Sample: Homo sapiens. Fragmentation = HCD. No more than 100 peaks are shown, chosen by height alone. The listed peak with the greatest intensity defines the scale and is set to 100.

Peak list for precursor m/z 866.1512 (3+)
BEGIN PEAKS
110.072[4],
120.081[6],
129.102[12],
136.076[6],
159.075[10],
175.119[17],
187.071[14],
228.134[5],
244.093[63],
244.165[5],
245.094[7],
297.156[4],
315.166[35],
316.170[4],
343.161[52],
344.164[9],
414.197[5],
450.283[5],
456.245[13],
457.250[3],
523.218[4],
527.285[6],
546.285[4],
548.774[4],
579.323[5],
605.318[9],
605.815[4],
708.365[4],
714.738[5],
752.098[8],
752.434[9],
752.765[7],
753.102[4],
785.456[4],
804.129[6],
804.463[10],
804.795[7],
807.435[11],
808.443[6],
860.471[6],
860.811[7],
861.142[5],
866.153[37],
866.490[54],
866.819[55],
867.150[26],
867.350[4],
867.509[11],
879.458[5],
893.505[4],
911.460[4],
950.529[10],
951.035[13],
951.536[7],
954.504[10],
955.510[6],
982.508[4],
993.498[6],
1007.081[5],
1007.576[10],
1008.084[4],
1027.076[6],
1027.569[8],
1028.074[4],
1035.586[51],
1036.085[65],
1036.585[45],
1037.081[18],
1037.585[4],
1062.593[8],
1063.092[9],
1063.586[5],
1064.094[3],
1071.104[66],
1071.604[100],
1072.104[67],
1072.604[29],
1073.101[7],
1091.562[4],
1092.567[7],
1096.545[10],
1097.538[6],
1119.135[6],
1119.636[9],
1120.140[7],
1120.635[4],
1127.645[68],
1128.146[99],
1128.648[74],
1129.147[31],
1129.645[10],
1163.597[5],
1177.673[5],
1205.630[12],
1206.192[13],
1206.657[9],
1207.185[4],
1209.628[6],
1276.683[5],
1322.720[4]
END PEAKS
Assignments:
136.076 → Imm-Y
159.075 → a2
187.071 → b2
228.134 → internal LN
244.093 → b3
245.094 → b3 isotope
315.166 → a4
316.170 → a4 isotope
343.161 → b4
344.164 → b4 isotope
456.245 → b5
457.250 → b5 isotope
527.285 → b6
804.129 → y24+++
804.463 → y24+++ isotope
804.795 → y24+++ 2nd isotope
860.471 → prec-NH3+++
860.811 → prec-NH3+++ isotope
861.142 → prec-NH3+++ 2nd isotope
866.153 → prec+++
866.490 → prec+++ isotope
866.819 → prec+++ 2nd isotope
867.150 → prec+++ 3rd isotope
893.505 → y17++
950.529 → y18++
951.035 → b19-H2O++
951.536 → b19-H2O++ isotope
1007.081 → y19++
1007.576 → y19++ isotope
1008.084 → y19++ 2nd isotope
1027.076 → y20-NH3++
1027.569 → y20-NH3++ isotope
1028.074 → y20-NH3++ 2nd isotope
1035.586 → y20++
1036.085 → y20++ isotope
1036.585 → y20++ 2nd isotope
1037.081 → y20++ 3rd isotope
1062.593 → y21-NH3++
1063.092 → y21-NH3++ isotope
1063.586 → y21-NH3++ 2nd isotope
1064.094 → y21-NH3++ 3rd isotope
1071.104 → y21++
1071.604 → y21++ isotope
1072.104 → y21++ 2nd isotope
1072.604 → y21++ 3rd isotope
1119.135 → y22-NH3++
1119.636 → y22-NH3++ isotope
1120.140 → y22-NH3++ 2nd isotope
1120.635 → y22-NH3++ 3rd isotope
1127.645 → y22++
1128.146 → y22++ isotope
1128.648 → y22++ 2nd isotope
1129.147 → y22++ 3rd isotope
Top hit: DAGVIAGLNVLRIIN[Deamidated]EPTAAAIAYGL
Confidence: probable, 90%
Elemental formula: C117H194N30O36
Monoisotopic mass: 2595.4272 Da
Precursor error: +1.8 ppm
Precursor neutral mass: 2595.432 Da
Order not shown by the fragments: D1-A2, V10-L26